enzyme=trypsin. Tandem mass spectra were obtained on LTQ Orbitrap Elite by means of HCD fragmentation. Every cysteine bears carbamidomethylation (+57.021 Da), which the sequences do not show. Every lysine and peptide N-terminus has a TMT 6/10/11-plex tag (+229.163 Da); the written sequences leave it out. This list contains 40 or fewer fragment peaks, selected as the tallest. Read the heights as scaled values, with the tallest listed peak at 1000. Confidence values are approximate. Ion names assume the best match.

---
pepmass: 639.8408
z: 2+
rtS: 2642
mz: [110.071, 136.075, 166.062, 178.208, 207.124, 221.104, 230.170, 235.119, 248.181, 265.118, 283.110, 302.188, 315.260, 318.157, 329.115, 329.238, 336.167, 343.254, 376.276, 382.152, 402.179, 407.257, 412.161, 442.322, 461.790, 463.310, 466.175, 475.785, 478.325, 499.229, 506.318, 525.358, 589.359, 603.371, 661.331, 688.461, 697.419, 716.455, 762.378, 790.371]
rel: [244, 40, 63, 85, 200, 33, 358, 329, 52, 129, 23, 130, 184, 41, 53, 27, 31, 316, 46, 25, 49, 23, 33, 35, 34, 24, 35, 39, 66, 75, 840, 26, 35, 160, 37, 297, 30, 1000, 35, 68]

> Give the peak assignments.
m/z 329.115: y2
m/z 466.175: y3
m/z 343.254: b1
m/z 506.318: b2
m/z 603.371: b3
m/z 716.455: b4
m/z 475.785: b6^2+
m/z 265.118: y2-CH4SO
m/z 402.179: y3-CH4SO
m/z 499.229: y4-CH4SO
m/z 315.260: a1
m/z 478.325: a2
m/z 688.461: a4
m/z 207.124: int. PH-CO
m/z 235.119: int. PH
m/z 382.152: int. PHM(ox)
m/z 110.071: imm H
m/z 136.075: imm Y
m/z 230.170: cleaved tag

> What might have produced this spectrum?
* IYPLPHM(ox)Y (prob. 98%)